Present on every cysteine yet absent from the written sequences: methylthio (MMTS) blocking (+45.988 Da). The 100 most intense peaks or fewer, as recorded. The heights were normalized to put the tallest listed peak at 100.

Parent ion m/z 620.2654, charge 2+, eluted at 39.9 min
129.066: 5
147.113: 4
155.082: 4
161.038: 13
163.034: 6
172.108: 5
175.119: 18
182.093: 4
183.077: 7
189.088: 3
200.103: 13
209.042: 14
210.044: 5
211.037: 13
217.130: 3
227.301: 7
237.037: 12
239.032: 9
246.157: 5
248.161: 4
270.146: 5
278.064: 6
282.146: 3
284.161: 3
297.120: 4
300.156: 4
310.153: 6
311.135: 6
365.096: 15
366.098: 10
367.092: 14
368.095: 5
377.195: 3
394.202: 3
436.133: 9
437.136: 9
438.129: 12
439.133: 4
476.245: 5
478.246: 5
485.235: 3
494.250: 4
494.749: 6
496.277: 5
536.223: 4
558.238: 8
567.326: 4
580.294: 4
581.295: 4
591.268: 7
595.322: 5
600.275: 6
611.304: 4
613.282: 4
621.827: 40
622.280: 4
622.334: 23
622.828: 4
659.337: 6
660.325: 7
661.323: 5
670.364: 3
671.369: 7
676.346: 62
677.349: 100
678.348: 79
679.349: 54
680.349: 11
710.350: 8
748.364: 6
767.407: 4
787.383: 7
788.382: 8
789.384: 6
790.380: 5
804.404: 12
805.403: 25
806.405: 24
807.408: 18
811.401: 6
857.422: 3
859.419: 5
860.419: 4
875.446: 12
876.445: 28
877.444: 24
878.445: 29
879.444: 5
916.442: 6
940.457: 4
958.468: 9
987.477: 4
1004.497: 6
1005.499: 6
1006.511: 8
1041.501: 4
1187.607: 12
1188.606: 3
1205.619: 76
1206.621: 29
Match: SCQAQPTTMAR (0.99)
Cleavages seen: 8 of 10
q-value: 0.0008
Source protein: Kappa-casein (CSN3, P02668)
Location: 108-118
Observed mass: 1238.516 Da
Annotated peaks:
y1 175.12
a2 209.04
a2 iso1 210.04
b2 237.04
y2 246.16
int PTT-H2O 282.15
int PTT 300.16
b3 365.10
y3 377.20
b4 436.13
y4 478.25
y6 676.35
y7-NH3 787.38
y7 804.40
y8 875.45

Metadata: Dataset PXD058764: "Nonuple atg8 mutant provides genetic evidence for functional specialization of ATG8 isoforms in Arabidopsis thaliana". Sample from Arabidopsis thaliana. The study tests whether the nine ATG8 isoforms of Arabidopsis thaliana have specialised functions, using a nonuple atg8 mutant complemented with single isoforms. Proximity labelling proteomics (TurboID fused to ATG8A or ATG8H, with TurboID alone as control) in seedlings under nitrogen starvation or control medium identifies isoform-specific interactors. The sample: strain: Col-0; material: seedlings, 7-day-old; extract: streptavidin pull-down of biotinylated proteins, on-bead trypsin digest. The proteins were cleaved with trypsin. Precursors were fragmented using HCD; instrument: Orbitrap Exploris 480.